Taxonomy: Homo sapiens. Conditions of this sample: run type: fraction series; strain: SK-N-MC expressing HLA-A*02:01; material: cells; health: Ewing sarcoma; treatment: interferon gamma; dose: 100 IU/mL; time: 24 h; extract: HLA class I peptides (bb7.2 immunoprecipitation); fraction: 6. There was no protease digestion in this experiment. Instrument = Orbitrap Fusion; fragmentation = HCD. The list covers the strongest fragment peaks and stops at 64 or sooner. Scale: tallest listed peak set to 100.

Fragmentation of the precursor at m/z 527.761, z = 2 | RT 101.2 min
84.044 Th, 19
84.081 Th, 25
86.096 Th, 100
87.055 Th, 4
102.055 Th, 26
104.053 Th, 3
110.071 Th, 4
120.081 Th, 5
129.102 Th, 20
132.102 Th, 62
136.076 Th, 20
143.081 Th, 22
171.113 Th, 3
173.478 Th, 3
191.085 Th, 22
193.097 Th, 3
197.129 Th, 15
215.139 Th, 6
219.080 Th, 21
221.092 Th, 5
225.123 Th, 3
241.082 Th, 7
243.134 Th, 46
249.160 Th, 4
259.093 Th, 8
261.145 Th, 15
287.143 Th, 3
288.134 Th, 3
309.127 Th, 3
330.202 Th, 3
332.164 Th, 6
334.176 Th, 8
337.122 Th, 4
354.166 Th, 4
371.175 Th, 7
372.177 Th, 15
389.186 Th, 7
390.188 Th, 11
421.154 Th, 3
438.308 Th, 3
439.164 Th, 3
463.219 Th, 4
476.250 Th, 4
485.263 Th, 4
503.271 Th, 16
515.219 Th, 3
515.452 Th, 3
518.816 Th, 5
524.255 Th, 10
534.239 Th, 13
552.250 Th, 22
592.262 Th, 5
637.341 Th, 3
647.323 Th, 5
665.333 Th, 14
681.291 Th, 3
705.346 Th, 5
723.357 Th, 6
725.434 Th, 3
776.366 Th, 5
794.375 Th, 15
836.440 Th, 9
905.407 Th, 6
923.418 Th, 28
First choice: SMIGYIEEL 0.99
Mods: none; Formula: C47H75N9O16S; Calculated mass: 1053.5052 Da; Share of listed intensity explained: 77%; Bonds covered: 7 of 8; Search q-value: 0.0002; Protein match: Leukemia inhibitory factor receptor (LIFR, P42702); Residues: 714-722; Protein's organism: Homo sapiens; Order not fixed by the main ion series: S1-M2
Annotation: 132.102 is y1, 261.145 is y2, 390.188 is y3, 503.271 is y4, 723.357 is y6, 836.440 is y7, 219.080 is b2, 332.164 is b3, 389.186 is b4, 552.250 is b5, 665.333 is b6, 794.375 is b7, 923.418 is b8, 243.134 is y2-H2O, 372.177 is y3-H2O, 485.263 is y4-H2O, 705.346 is y6-H2O, 371.175 is b4-H2O, 534.239 is b5-H2O, 647.323 is b6-H2O, 776.366 is b7-H2O, 905.407 is b8-H2O, 191.085 is a2, 524.255 is a5, 637.341 is a6, 171.113 is int(IG), 193.097 is int(GY-CO), 221.092 is int(GY), 241.082 is int(EE-H2O), 259.093 is int(EE), 334.176 is int(IGY), 463.219 is int(GYIE), 84.044 is imm. E-H2O, 86.096 is imm. L/I, 102.055 is imm. E, 104.053 is imm. M, 136.076 is imm. Y